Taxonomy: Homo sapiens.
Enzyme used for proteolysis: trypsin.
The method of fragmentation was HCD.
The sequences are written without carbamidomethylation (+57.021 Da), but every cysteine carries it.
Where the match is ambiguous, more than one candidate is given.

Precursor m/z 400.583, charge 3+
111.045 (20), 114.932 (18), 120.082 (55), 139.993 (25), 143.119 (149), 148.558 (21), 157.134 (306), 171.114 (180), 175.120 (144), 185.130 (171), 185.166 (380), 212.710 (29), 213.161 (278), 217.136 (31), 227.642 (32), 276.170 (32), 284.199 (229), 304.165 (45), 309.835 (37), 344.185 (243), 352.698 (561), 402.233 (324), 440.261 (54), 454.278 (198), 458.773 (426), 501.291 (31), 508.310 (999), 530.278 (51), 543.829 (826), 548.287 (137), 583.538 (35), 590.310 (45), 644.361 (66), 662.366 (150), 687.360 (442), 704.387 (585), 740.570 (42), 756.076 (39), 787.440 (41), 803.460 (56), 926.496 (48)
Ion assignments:
175.120 y1 +R
304.165 y2 +E
704.387 y5 +PFR
352.698 y5^2
803.460 y6 +V
402.233 y6^2
458.773 y7^2 +L
508.310 y8^2 +V
543.829 y9^2 +A
185.130 b2 +LA
284.199 b3 +V
590.310 y4-NH3
687.360 y5-NH3
344.185 y5-NH3^2
157.134 a2
143.119 internal AV-CO
171.114 internal AV
185.166 internal VL-CO
213.161 internal VL
530.278 internal PFRE
120.082 F immonium
Candidate peptides:
  LAVLVPFRER	high
Modifications: none
Bond coverage: 7 of 9
Taxon: Homo sapiens